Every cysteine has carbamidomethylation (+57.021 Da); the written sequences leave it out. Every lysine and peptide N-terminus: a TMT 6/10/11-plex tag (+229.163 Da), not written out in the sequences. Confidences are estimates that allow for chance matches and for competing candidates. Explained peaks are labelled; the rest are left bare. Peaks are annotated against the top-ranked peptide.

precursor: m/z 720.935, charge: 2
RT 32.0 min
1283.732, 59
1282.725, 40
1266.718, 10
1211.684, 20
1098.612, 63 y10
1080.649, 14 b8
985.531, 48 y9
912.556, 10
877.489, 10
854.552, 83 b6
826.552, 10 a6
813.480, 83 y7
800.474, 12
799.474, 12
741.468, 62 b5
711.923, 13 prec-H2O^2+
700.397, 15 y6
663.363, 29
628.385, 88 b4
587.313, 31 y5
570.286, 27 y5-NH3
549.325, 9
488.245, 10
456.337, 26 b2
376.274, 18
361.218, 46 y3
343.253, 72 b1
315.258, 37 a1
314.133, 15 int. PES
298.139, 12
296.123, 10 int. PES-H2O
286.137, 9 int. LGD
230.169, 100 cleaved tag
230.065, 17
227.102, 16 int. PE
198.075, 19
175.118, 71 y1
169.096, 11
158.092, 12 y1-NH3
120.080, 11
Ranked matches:
  LLGDLLPESVR 99%
Modifications: only the fixed ones; Molecular formula: C62[13C]4H114N15[15N]O19; Calculated mass: 1439.8551 Da; Source protein: Interferon regulatory factor 2 binding protein like (C5H14orf4, A0A1D5NX91); Neutral mass: 1439.855 Da; Order not fixed by the main ion series: G3-D4, P7-E8, S9-V10

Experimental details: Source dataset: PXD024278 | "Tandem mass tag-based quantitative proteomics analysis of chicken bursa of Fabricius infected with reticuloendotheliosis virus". Sample: Gallus gallus. Recorded for this sample: strain: specific-pathogen-free chicken; material: bursa of Fabricius; fraction: 5. Enzyme used for proteolysis: trypsin. The mass spectrometer used was Q Exactive Plus, with HCD as the fragmentation method.